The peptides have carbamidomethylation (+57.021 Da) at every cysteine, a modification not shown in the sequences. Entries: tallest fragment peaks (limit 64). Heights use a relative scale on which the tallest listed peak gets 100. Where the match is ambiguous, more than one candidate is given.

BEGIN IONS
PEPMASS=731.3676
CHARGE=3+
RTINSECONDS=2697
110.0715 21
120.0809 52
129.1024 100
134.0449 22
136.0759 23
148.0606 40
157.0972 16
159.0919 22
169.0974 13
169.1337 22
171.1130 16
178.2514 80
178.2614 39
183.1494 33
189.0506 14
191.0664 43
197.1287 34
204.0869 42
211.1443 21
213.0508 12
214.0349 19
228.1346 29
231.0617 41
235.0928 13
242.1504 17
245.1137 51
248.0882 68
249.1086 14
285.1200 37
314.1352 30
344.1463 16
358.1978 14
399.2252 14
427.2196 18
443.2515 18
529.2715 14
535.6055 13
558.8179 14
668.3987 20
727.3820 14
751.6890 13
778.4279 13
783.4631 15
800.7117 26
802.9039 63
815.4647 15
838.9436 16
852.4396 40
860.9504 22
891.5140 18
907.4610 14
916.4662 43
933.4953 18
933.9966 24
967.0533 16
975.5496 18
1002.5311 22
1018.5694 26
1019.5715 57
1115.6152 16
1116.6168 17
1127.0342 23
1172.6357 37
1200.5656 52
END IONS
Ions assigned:
120.08	Imm-F
134.04	y1
159.09	Imm-W
171.11	a2
231.06	y2-NH3
248.09	y2
314.14	b3
344.15	y3-NH3
399.23	a4
427.22	b4
668.40	b6
802.90	b14²⁺
815.46	b7
852.44	b15²⁺
907.46	b16-H2O²⁺
916.47	b16²⁺
Best match: TPDIKLFGKWSTDDVQIND
Confidence: confident
Alternative assignments: none
Calculated monoisotopic mass: 2191.0797 Da; Share of listed intensity explained: 28%; Organism: Homo sapiens; Termini: one end was not made by the enzyme; Residues the ladder does not order: T1-D3, K5-L6, G8-D14

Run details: Material from Homo sapiens was analysed. Conditions of this sample: material: cell lysate affinity pull-down; extract: anti-HA pull-down. Peptides were generated by digestion with Glu-C. Instrument = Orbitrap Fusion Lumos; fragmentation = HCD.